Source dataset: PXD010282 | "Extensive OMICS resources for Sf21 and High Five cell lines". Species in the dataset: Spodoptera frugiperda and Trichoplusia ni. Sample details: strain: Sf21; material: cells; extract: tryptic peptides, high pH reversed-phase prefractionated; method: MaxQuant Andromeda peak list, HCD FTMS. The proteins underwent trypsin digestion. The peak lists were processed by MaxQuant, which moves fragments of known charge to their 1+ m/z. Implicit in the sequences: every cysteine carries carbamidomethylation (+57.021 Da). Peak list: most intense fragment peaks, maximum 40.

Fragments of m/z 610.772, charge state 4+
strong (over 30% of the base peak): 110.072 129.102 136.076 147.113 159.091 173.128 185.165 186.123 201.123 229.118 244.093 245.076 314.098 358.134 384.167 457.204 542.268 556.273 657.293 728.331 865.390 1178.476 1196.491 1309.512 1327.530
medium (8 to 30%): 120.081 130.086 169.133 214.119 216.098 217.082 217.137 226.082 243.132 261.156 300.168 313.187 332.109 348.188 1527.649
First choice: NENVVIDESLMSEDHAN(+0.98)GHSNK 0.99
Modified residues: deamidation on N17
Molecular formula: C98H154N30O41S
Intensity explained: 84%
Bonds covered: 14 of 21
Source protein: SFRICE_023337 (SFRICE_023337, A0A2H1WRE9)
Position in protein: 302-323
Observed mass: 2439.059 Da
Order not fixed by the main ion series: N1-E2, I6-E8, S9-L10, S12-D14, G18-H19
Peak assignments: 110.072 [Imm-H], 129.102 [y1-H2O], 130.086 [y1-NH3], 147.113 [y1], 173.128 [int SL-CO], 186.123 [int NV-CO], 201.123 [int SL], 214.119 [int NV], 216.098 [a2], 217.082 [int ES], 226.082 [b2-H2O], 229.118 [int ID], 244.093 [b2], 245.076 [int DE], 261.156 [y2], 313.187 [int NVV], 314.098 [int DES-H2O], 332.109 [int DES], 348.188 [y3], 358.134 [b3], 457.204 [b4], 542.268 [y5], 556.273 [b5], 657.293 [y6], 728.331 [y7], 865.390 [y8], 1178.476 [y11-H2O], 1196.491 [y11], 1309.512 [y12-H2O], 1327.530 [y12], 1527.649 [y14]